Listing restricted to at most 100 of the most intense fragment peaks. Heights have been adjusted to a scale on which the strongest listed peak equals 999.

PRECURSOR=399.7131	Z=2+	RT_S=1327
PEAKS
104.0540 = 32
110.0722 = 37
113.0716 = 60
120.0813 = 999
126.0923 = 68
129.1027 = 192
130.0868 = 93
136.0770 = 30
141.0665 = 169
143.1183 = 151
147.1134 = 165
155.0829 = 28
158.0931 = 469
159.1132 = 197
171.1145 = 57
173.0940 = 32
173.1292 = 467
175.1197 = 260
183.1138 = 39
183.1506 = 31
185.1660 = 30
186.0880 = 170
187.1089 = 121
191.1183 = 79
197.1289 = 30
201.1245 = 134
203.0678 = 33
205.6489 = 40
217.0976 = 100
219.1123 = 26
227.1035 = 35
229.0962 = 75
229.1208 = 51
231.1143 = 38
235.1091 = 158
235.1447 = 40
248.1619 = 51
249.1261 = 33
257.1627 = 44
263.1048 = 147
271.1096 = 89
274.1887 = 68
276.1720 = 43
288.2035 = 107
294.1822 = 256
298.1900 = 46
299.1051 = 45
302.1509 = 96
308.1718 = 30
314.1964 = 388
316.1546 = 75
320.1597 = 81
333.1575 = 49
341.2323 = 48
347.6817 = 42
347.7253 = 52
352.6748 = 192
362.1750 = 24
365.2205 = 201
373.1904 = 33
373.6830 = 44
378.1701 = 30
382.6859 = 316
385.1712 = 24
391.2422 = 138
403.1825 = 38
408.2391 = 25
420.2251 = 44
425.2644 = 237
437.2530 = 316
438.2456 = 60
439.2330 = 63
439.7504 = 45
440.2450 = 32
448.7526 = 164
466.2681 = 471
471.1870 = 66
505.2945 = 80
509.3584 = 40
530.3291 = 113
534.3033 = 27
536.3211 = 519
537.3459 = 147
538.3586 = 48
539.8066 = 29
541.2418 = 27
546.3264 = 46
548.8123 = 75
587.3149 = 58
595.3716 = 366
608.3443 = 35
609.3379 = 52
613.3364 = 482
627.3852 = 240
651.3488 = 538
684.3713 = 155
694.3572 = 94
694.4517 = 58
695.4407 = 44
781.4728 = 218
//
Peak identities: 147.1134 -> y1, 294.1822 -> y2, 365.2205 -> y3, 466.2681 -> y4, 613.3364 -> y5, 684.3713 -> y6, 186.0880 -> b2, 333.1575 -> b3, 129.1027 -> y1-18, 130.0868 -> y1-17, 276.1720 -> y2-18, 158.0931 -> a2, 302.1509 -> AFT-18 internal, 320.1597 -> AFT internal, 120.0813 -> imm. F
Interpretation: NAFTAFK
Reliability: 99%
Could also be: none
Elemental formula: C38H55N9O10; Precursor error: +5.6 ppm; Backbone bonds with an ion: 6 of 6; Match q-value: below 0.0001; From protein: Large ribosomal subunit protein uL5 (rpl5, Q6LXE0); Protein positions: 85-91; Organism: Methanococcus maripaludis; Observed mass: 797.412 Da; Order not fixed by the main ion series: none

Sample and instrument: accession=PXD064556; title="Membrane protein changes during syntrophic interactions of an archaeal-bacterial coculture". Species listed for the study: Nitratidesulfovibrio vulgaris str. Hildenborough and Methanococcus maripaludis S2. The proteins underwent trypsin digestion. Fragmentation was carried out by HCD, with Orbitrap Exploris 480 as the instrument.